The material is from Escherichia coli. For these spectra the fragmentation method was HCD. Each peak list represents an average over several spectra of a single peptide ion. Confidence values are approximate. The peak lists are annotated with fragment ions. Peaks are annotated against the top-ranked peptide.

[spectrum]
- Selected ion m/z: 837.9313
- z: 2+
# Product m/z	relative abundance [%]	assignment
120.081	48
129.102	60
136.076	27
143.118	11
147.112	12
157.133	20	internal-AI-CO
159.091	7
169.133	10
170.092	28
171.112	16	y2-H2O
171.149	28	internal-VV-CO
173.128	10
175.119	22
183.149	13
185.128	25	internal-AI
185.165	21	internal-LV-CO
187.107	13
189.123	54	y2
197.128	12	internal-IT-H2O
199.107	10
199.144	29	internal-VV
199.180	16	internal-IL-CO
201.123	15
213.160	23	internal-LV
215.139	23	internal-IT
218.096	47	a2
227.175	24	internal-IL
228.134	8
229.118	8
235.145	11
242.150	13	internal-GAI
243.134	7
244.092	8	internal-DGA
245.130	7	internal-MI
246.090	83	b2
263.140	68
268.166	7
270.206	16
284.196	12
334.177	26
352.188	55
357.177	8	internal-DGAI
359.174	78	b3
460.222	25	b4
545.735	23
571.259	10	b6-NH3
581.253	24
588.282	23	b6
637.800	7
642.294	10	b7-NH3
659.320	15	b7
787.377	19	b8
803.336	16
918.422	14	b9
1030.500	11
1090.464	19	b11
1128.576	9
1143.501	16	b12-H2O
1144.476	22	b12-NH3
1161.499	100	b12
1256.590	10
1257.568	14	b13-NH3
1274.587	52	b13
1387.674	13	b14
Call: NMITGAAQMDGAILVVA
P(correct): 99%
Modified residues: none